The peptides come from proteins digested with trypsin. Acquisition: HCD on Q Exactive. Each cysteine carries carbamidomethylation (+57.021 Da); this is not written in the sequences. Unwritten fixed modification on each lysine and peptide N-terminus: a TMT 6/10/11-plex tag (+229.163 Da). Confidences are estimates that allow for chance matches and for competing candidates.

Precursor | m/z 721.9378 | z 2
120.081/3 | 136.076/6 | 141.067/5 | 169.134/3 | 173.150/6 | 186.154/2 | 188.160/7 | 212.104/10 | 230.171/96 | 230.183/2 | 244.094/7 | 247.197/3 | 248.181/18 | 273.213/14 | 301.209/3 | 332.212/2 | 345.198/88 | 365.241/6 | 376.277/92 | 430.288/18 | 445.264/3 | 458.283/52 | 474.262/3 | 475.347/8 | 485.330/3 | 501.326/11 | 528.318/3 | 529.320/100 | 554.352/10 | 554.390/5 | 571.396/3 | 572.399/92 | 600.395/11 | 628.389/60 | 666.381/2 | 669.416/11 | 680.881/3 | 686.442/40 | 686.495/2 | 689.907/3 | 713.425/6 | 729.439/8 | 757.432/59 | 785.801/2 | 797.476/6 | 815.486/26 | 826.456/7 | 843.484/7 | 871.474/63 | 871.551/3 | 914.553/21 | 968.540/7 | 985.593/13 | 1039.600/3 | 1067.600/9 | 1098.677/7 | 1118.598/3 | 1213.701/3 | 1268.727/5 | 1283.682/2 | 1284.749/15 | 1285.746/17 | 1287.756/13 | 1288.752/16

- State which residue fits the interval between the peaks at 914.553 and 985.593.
  Gap: 71.040 | Match: alanine (A) | Residue mass: 71.037

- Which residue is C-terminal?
  Lysine (K).

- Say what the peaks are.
    376.277 y1
  475.347 y2
  572.399 y3
  686.442 y4
  815.486 y5
  914.553 y6
  985.593 y7
  1098.677 y8
  345.198 b1
  458.283 b2
  529.320 b3
  628.389 b4
  757.432 b5
  871.474 b6
  1067.600 b8
  554.390 y3-H2O
  669.416 y4-NH3
  797.476 y5-H2O
  430.288 a2
  501.326 a3
  600.395 a4
  729.439 a5
  843.484 a6
  1039.600 a8
  713.425 parent-NH3++
  212.104 internal NP
  244.094 internal EN
  230.171 intact tag

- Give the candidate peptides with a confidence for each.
  DLAVENPVK, 99%

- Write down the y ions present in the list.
  y1, y2, y3, y4, y5, y6, y7 and y8.

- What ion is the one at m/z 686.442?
  The signal at m/z 686.442 is annotated y4: the last 4 residues (NPVK), charge 1+.

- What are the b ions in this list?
  b1, b2, b3, b4, b5, b6 and b8.